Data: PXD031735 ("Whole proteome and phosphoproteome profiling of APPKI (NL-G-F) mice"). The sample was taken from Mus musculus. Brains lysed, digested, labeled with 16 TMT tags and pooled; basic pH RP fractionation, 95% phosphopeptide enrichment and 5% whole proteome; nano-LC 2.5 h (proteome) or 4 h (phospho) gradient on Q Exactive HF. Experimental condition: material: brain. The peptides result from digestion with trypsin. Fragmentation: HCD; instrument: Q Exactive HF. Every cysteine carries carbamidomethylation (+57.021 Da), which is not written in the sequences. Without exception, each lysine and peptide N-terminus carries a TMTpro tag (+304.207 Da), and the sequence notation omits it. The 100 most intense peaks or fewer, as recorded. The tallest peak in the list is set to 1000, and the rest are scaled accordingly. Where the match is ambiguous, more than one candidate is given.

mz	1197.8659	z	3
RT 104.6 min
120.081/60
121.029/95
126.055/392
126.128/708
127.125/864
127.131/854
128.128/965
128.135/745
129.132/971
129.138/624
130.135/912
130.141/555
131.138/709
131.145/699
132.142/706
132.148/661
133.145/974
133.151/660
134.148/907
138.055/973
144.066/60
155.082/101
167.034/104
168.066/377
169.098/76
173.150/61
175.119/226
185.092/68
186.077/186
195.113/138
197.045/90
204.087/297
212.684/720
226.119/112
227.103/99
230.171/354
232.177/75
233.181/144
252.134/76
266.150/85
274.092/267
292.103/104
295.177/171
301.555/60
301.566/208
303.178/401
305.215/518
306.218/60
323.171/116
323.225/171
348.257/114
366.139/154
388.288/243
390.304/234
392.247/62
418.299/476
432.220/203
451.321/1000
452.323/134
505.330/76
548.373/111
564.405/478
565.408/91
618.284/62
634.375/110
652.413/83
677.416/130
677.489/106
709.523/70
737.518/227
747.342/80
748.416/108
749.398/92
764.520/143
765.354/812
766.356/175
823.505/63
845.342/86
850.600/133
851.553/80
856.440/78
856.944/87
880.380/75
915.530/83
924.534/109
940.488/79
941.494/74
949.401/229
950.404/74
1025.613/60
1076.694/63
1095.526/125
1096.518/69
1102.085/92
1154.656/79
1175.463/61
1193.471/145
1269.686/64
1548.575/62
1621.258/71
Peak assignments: 175.119 = y1 +R; 303.178 = y2 +Q; 432.220 = y3 +E; 618.284 = y5 +GE; 765.354 = y6 +F; 880.380 = y7 +D; 737.518 = b1 +K; 850.600 = b2 +L; 1076.694 = b4 +PE; 652.413 = b6++ +LN; 823.505 = b8++ +WR; 747.342 = y6-H2O; 949.401 = y8-H3PO4; 1193.471 = y10-H3PO4; 915.530 = b10-H3PO4++; 1102.085 = b13-H3PO4++; 709.523 = a1; 120.081 = Imm-F; 305.215 = tag ion; 126.128 = reporter ion; 127.125 = reporter ion; 127.131 = reporter ion; 128.128 = reporter ion; 128.135 = reporter ion; 129.132 = reporter ion; 129.138 = reporter ion; 130.135 = reporter ion; 130.141 = reporter ion; 131.138 = reporter ion; 131.145 = reporter ion; 132.142 = reporter ion; 132.148 = reporter ion; 133.145 = reporter ion; 133.151 = reporter ion; 134.148 = reporter ion; 306.218 = tag ion isotope; 766.356 = y6 isotope; 950.404 = y8-H3PO4 isotope
Candidate peptides:
1. KLPELNWRS(+79.97)DEEDEDS(+79.97)DFGEEQR	99%
Precursor mass error: +0.6 ppm | Intensity explained: 60% | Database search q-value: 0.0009 | Source protein: Glycerol-3-phosphate acyltransferase 1, mitochondrial (Gpam, Q61586) | Measured neutral mass: 3590.576 Da | Order not shown by the fragments: P3-E4, L5-N6, W7-R8, S9-S16, G19-E20